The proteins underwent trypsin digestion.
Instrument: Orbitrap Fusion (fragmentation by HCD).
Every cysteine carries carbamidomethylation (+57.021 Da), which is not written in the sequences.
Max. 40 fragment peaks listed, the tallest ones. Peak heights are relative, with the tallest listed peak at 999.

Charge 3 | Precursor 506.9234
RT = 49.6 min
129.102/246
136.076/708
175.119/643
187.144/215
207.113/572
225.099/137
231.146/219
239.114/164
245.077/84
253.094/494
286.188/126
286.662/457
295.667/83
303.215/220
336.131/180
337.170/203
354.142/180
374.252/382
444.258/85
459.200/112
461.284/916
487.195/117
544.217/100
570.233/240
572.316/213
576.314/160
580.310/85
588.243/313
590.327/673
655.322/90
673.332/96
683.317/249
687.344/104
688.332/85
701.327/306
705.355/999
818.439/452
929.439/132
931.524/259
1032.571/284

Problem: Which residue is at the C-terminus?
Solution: Residue: arginine (R).

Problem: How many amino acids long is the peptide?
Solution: Residue count: 13.

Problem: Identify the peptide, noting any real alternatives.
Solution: AYDHTLLDESAKR
Probability correct: 99%
Alternatives: none found

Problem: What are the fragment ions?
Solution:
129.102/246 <?>
136.076/708 <imm. Y>
175.119/643 <y1>
187.144/215 <?>
207.113/572 <a2>
225.099/137 <internal-DH-CO>
231.146/219 <y4(2+)>
239.114/164 <internal-HT>
245.077/84 <internal-DE>
253.094/494 <internal-DH>
286.188/126 <y2-NH3>
286.662/457 <y5-H2O(2+)>
295.667/83 <y5(2+)>
303.215/220 <y2>
336.131/180 <internal-DHT-H2O>
337.170/203 <?>
354.142/180 <internal-DHT>
374.252/382 <y3>
444.258/85 <y4-NH3>
459.200/112 <a4>
461.284/916 <y4>
487.195/117 <b4>
544.217/100 <?>
570.233/240 <b5-H2O>
572.316/213 <y5-H2O>
576.314/160 <y10-H2O(2+)>
580.310/85 <?>
588.243/313 <b5>
590.327/673 <y5>
655.322/90 <?>
673.332/96 <a6>
683.317/249 <b6-H2O>
687.344/104 <y6-H2O>
688.332/85 <y6-NH3>
701.327/306 <b6>
705.355/999 <y6>
818.439/452 <y7>
929.439/132 <b8>
931.524/259 <y8>
1032.571/284 <y9>

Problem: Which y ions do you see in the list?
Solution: y1, y2, y3, y4, y5, y6, y7, y8 and y9.

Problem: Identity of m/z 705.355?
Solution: mz=705.355; ion=y6; description=the last 6 residues (DESAKR), charge 1+

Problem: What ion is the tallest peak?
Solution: m/z 705.355 is y6: the last 6 residues (DESAKR), charge 1+.

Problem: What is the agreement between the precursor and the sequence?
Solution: That is an error of +0.6 ppm, since the calculated m/z is 506.9231.